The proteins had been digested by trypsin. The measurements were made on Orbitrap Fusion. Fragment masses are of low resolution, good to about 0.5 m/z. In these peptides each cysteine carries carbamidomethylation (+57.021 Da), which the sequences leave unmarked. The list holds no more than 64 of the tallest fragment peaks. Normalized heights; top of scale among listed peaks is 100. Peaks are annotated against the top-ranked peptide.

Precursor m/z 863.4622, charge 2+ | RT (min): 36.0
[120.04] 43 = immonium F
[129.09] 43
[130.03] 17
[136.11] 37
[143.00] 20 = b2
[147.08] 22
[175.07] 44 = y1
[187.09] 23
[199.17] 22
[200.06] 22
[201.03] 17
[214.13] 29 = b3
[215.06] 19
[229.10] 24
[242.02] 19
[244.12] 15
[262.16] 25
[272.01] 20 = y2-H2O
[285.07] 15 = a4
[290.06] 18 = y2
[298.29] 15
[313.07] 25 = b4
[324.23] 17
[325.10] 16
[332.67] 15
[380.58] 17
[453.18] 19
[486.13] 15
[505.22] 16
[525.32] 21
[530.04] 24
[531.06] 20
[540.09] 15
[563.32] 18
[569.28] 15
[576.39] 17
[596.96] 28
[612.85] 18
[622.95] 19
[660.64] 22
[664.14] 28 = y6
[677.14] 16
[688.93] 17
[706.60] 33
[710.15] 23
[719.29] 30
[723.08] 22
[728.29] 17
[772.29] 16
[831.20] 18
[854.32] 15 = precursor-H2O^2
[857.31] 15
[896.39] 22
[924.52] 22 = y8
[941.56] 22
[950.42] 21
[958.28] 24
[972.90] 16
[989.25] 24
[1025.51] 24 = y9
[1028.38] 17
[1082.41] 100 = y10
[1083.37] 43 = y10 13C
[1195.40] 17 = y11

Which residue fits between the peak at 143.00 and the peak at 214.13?
The gap equals 71.13 and corresponds to alanine (A), which has a residue mass of 71.04.

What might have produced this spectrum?
AAAVFALGTFISSVTDR (0.99)

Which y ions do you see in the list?
y1, y2, y6, y8, y9, y10 and y11.

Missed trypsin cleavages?
The peptide contains none.

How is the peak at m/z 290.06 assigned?
m/z 290.06 corresponds to y2, i.e. the last 2 residues (DR), charge 1+.